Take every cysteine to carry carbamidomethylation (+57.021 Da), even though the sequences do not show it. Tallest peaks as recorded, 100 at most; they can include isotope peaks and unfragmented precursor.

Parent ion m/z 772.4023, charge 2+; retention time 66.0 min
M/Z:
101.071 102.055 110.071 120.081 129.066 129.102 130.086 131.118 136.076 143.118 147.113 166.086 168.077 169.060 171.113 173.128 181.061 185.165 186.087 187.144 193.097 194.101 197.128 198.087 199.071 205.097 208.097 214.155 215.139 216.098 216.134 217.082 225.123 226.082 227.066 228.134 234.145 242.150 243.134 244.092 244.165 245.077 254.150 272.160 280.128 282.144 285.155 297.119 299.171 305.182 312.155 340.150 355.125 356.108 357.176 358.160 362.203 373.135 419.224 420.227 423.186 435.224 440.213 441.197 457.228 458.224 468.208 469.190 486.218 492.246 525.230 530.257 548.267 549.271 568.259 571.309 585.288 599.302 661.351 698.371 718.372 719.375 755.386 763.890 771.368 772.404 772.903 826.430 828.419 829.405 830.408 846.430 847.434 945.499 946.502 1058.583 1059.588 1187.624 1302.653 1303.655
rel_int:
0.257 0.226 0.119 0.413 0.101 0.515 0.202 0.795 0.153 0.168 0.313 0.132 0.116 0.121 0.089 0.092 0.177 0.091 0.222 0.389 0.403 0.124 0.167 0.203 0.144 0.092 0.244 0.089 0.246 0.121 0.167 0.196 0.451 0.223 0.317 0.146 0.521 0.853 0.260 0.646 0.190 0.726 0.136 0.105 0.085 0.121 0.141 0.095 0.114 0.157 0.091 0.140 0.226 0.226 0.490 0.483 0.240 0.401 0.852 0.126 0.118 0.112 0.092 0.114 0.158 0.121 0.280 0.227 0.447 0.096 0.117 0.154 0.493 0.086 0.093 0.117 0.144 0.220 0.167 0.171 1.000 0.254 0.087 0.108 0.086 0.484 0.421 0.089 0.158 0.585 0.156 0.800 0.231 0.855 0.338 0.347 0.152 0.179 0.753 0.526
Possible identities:
  IQDELVQGLEGGASK 99%
Modifications: none
Elemental formula: C65H110N18O25
Monoisotopic mass: 1542.7890 Da
Error: +0.7 ppm
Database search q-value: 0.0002
Precursor neutral mass: 1542.790 Da
Marked peaks:
101.071 → immonium Q
102.055 → immonium E
129.066 → internal-GA
129.102 → y(1)-H2O+
130.086 → y(1)-NH3+
143.118 → internal-GL-CO
147.113 → y(1)+
171.113 → internal-GL
186.087 → internal-QG
198.087 → internal-GAS-H2O
214.155 → a(2)+
215.139 → internal-EL-CO
216.098 → internal-GAS
216.134 → y(2)-H2O+
217.082 → internal-DE-CO
225.123 → b(2)-NH3+
227.066 → internal-DE-H2O
228.134 → internal-VQ
234.145 → y(2)+
242.150 → b(2)+
243.134 → internal-EL
244.092 → internal-QD
245.077 → internal-DE
285.155 → internal-VQG
299.171 → internal-QGL
305.182 → y(3)+
340.150 → b(3)-NH3+
355.125 → internal-QDE-H2O
357.176 → b(3)+
358.160 → internal-DEL
362.203 → y(4)+
373.135 → internal-QDE
419.224 → y(5)+
420.227 → y(5)+ iso1
457.228 → internal-DELV
458.224 → a(4)+
468.208 → b(4)-H2O+
469.190 → b(4)-NH3+
486.218 → b(4)+
530.257 → y(6)-H2O+
548.267 → y(6)+
549.271 → y(6)+ iso1
571.309 → a(5)+
599.302 → b(5)+
661.351 → y(7)+
698.371 → b(6)+
718.372 → y(8)+
719.375 → y(8)+ iso1
763.890 → precursor-NH3++
772.404 → precursor++
772.903 → precursor++ iso1
826.430 → b(7)+
828.419 → y(9)-H2O+
829.405 → y(9)-NH3+
830.408 → y(9)-NH3+ iso1
846.430 → y(9)+
847.434 → y(9)+ iso1
945.499 → y(10)+
946.502 → y(10)+ iso1
1058.583 → y(11)+
1059.588 → y(11)+ iso1
1187.624 → y(12)+
1302.653 → y(13)+
1303.655 → y(13)+ iso1

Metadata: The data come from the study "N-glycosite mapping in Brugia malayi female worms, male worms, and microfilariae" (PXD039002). The sample analysed here came from Brugia malayi. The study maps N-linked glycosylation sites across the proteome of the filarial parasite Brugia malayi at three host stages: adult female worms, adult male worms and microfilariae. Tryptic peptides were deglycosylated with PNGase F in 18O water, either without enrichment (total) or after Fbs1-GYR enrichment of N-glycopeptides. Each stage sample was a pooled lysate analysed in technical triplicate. Digestion enzyme: trypsin. The fragmentation method was HCD, and the measurements were made on Q Exactive.